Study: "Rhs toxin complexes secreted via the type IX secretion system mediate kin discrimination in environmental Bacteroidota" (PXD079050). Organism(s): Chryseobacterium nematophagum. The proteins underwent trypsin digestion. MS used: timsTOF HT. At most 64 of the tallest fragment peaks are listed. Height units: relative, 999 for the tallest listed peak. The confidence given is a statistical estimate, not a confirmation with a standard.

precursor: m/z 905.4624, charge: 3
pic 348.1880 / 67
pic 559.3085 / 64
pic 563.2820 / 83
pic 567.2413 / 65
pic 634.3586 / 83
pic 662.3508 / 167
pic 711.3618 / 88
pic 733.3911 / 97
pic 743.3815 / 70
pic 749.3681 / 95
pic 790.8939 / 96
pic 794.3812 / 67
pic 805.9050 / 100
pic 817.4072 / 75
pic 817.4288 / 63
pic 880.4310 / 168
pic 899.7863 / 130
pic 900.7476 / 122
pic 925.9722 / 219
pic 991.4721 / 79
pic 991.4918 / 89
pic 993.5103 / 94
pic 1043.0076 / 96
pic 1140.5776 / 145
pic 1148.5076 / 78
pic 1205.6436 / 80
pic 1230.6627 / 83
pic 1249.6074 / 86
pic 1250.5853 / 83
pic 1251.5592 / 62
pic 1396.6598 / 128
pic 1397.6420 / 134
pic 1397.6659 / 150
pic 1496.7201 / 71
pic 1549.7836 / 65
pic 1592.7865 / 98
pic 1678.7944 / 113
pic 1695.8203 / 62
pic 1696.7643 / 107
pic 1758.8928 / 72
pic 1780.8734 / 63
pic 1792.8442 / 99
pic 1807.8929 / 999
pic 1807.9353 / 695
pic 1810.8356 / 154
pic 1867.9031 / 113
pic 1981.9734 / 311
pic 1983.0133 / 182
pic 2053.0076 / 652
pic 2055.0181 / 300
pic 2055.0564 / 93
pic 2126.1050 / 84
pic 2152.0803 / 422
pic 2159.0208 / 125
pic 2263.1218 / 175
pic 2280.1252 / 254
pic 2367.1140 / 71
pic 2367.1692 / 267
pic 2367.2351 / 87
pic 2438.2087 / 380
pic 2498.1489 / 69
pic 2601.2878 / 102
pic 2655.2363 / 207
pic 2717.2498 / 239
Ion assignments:
743.3815	y7
880.4310	y8 +H
993.5103	y9 +I
925.9722	y17²⁺
1981.9734	y18 +M
991.4918	y18²⁺
2053.0076	y19 +A
2152.0803	y20 +V
2280.1252	y21 +Q
1140.5776	y21²⁺
2367.1692	y22 +S
2438.2087	y23 +A
2601.2878	y24 +Y
348.1880	b3 +LYA
563.2820	b5 +SQ
662.3508	b6 +V
733.3911	b7 +A
2263.1218	y21-NH3
634.3586	a6
899.7863	prec-NH3³⁺
Suggested sequence: LYASQVAMDTTIEAVQIHGGYGYVK
ID confidence: highly likely, 90%
Modifications: none; Elemental formula: C122H188N30O38S; Explained intensity: 40%; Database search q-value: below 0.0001